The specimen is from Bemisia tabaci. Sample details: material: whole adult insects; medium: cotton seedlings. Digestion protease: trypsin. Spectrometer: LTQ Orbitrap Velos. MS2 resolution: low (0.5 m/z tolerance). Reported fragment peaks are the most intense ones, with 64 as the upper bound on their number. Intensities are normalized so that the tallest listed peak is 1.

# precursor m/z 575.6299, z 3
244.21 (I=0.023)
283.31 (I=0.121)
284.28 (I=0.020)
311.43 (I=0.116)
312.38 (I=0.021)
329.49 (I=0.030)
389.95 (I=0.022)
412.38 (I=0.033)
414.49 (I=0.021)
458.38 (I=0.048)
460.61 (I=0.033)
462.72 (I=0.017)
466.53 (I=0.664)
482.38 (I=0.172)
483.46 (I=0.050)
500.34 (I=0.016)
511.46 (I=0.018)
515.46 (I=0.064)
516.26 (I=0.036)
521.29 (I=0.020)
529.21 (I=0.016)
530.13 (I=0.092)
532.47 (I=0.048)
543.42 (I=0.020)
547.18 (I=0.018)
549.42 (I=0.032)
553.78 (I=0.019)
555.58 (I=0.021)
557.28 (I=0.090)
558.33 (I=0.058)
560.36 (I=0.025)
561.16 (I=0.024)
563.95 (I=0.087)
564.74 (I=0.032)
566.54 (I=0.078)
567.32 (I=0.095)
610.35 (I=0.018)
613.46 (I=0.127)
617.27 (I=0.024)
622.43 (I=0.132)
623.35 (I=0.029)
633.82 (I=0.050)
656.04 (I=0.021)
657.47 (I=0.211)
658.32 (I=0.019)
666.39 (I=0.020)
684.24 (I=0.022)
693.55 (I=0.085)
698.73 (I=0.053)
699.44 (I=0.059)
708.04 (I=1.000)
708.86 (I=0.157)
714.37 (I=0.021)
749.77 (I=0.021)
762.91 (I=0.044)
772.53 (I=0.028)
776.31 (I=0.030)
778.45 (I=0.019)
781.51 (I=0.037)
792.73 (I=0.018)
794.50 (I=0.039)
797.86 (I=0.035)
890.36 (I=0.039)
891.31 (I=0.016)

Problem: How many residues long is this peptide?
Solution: 14 residues long.

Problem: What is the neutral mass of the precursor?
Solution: By the relation M = (m/z − 1.00728) × 3, M is 1723.868 Da.

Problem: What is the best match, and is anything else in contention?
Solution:
#1 YFTYSREPAQPLPR - 99%

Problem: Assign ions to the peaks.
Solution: a2 (283.31), y7++ (389.95), y12-H2O+++ (466.53), y4 (482.38), y4 iso1 (483.46), y9++ (532.47), b4-H2O (557.28), b10-H2O++ (613.46), b10++ (622.43), y11++ (657.47), y12++ (708.04), y7 (778.45), y13++ (781.51)

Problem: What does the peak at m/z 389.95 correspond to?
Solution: The ion y7++ accounts for m/z 389.95: the last 7 residues (PAQPLPR), charge 2+.

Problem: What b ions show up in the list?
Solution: b10.

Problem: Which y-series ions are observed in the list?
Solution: y4, y7, y9, y11, y12 and y13.